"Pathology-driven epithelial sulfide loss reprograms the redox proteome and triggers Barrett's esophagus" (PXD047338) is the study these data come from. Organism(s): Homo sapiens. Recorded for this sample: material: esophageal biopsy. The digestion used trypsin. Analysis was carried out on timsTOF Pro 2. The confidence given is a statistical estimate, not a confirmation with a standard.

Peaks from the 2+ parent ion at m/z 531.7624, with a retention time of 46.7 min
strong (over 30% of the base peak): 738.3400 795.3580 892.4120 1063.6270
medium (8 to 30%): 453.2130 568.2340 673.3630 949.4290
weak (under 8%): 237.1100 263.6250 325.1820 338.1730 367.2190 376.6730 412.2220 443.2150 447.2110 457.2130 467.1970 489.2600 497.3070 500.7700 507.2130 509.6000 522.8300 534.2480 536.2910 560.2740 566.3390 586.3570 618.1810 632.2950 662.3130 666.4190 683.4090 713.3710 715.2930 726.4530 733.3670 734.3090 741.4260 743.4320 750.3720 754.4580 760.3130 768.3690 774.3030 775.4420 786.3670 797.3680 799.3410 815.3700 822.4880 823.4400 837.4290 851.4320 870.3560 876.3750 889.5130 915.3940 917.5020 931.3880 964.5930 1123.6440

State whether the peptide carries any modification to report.
No, none to report.

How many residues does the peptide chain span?
10 residues.

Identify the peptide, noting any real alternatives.
LGPGGLDDRY (99%)

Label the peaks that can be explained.
795.36 y7
892.41 y8
738.34 y6
949.43 y9
568.23 y4
453.21 y3
325.18 b4

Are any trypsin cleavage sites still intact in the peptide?
Yes, 1; the enzyme did not cut after R9.

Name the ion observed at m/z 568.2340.
The peak at m/z 568.2340 is y4: the last 4 residues (DDRY), charge 1+.

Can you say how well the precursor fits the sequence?
That is an error of -3.7 ppm, since the calculated m/z is 531.7644.